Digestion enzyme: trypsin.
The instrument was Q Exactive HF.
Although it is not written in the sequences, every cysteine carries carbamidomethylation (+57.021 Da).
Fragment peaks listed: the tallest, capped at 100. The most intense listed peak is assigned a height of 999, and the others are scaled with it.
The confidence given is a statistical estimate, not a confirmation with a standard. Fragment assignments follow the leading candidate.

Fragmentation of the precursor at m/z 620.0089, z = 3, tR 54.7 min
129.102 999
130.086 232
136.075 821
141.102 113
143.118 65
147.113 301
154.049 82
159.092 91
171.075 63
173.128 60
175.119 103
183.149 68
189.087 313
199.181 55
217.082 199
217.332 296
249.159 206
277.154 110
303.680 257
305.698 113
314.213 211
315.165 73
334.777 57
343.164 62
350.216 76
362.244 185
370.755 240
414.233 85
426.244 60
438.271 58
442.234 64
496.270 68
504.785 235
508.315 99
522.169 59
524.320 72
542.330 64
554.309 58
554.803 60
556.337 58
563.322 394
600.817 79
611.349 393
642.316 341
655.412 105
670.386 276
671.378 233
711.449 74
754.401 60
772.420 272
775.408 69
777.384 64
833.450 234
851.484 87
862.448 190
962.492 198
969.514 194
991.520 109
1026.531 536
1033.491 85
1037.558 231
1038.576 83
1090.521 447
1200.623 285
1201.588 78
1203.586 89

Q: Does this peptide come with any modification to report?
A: Yes. Present: oxidation on M11.

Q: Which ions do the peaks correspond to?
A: 147.113 y1, 508.315 y4, 671.378 y5, 772.420 y6, 1033.491 y9, 1090.521 y10, 1203.586 y11, 315.165 b3, 542.330 b5, 655.412 b6, 129.102 y1-H2O, 130.086 y1-NH3, 754.401 y6-H2O, 524.320 b5-H2O, 414.233 ADKV internal, 136.075 imm. Y

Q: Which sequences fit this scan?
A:
  KADKVLIGGGM[+15.9949]TYTFLK - 0.99

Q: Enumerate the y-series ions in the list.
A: y1, y4, y5, y6, y9, y10 and y11.

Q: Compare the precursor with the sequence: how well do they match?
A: m/z calculated: 620.0096. Resulting error: -1.1 ppm.

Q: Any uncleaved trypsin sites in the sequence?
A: The missed-cleavage count is 2, with no cut after K1 and K4.

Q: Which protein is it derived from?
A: Phosphoglycerate kinase (pgk, Q8DVV2), residues 218 to 234.